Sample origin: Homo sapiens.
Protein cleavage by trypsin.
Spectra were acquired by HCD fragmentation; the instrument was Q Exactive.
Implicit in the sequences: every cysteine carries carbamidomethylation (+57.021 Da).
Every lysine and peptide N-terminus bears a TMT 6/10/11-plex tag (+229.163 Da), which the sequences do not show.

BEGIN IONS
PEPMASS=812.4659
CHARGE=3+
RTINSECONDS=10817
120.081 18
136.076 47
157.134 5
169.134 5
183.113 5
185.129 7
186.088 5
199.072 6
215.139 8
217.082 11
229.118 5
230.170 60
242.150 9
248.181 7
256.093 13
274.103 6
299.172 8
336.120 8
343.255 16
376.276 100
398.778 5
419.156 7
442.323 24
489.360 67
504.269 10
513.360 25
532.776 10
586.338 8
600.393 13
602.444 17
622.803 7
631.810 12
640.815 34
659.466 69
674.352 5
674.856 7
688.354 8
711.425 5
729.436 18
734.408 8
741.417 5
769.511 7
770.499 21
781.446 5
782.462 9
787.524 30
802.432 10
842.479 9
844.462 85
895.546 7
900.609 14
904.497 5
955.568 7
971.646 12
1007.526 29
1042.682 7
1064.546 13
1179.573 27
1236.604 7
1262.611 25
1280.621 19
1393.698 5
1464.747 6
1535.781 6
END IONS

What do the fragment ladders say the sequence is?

A neutral mass of 2434.376 Da follows from the precursor at m/z 812.4659 with charge 3+.

Series: y; read from: C-terminus; start: water plus a proton (19.018):
y1 376.276: +357.258 = K(+229.16)
y2 489.360: +113.084 = L/I
y3 602.444: +113.084 = L/I
y4 659.466: +57.022 = G
y5 787.524: +128.058 = Q
y6 900.609: +113.085 = L/I
y7 971.646: +71.037 = A
y8 1042.682: +71.036 = A
MH+ minus the last y ion: 1392.70 = an unassigned stretch

Reading from the N-terminal end, the b series starts at a proton (1.007):
b1 343.255: +342.248 = L/I with the terminal +229.16
b2 442.323: +99.068 = V
b3 513.360: +71.037 = A
b4 600.393: +87.033 = S
b5 729.436: +129.043 = E
b6 844.462: +115.026 = D
b7 1007.526: +163.064 = Y
b8 1064.546: +57.020 = G
b9 1179.573: +115.027 = D
b10 1280.621: +101.048 = T
b11 1393.698: +113.077 = L/I
b12 1464.747: +71.049 = A
b13 1535.781: +71.034 = A

The matched peptide is LVASEDYGDTLAAIQGLLK, calculated mass 2434.372 Da. The ladders do not distinguish L from I.

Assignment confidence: high, 99%
Ions assigned: 376.28 -> y1, 844.46 -> b6, 659.47 -> y4, 489.36 -> y2, 230.17 -> cleaved tag, 136.08 -> immonium Y, 787.52 -> y5, 1007.53 -> b7, 1179.57 -> b9, 1262.61 -> b10-H2O, 513.36 -> b3, 442.32 -> b2, 770.50 -> y5-NH3, 1280.62 -> b10, 729.44 -> b5, 602.44 -> y3, 343.26 -> b1, 900.61 -> y6, 1064.55 -> b8, 256.09 -> GDT-H2O internal, 600.39 -> b4, 971.65 -> y7, 217.08 -> SE internal, 242.15 -> IQ internal, 215.14 -> TL internal, 299.17 -> IQG internal, 336.12 -> DYG internal, 1042.68 -> y8, 185.13 -> LA internal, 274.10 -> GDT internal, 1464.75 -> b12, 199.07 -> SE-H2O internal, 1535.78 -> b13, 1393.70 -> b11, 186.09 -> QG internal, 711.43 -> b5-H2O, 157.13 -> LA-CO internal